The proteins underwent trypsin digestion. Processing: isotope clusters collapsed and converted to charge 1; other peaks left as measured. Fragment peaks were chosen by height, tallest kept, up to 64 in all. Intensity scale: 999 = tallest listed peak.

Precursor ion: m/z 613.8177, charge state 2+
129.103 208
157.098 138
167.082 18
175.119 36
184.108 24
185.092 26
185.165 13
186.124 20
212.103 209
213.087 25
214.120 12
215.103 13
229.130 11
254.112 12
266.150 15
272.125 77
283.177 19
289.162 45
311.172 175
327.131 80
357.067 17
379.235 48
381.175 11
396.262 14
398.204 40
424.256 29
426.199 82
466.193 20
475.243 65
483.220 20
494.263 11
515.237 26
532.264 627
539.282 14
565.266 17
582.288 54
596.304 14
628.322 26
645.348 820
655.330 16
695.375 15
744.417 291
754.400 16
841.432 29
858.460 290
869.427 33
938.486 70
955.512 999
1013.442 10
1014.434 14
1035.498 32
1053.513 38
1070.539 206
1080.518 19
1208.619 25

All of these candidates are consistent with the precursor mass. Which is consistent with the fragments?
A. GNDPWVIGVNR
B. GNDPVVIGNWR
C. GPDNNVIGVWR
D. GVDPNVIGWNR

Answer: D

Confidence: 99%
Assigned peaks: 175.119 (y1), 289.162 (y2), 475.243 (y3), 532.264 (y4), 645.348 (y5), 744.417 (y6), 858.460 (y7), 955.512 (y8), 1070.539 (y9), 157.098 (b2), 272.125 (b3), 483.220 (b5), 582.288 (b6), 695.375 (b7), 515.237 (y4-NH3), 628.322 (y5-NH3), 841.432 (y7-NH3), 1053.513 (y9-NH3), 254.112 (b3-H2O), 466.193 (b5-NH3), 565.266 (b6-NH3), 1035.498 (b10-NH3), 129.103 (a2), 184.108 (int(PN-CO)), 185.092 (int(DP-CO)), 186.124 (int(NV-CO)), 212.103 (int(PN)), 213.087 (int(DP)), 214.120 (int(NV)), 215.103 (int(VD)), 311.172 (int(PNV)), 327.131 (int(DPN)), 424.256 (int(PNVI)), 426.199 (int(VDPN))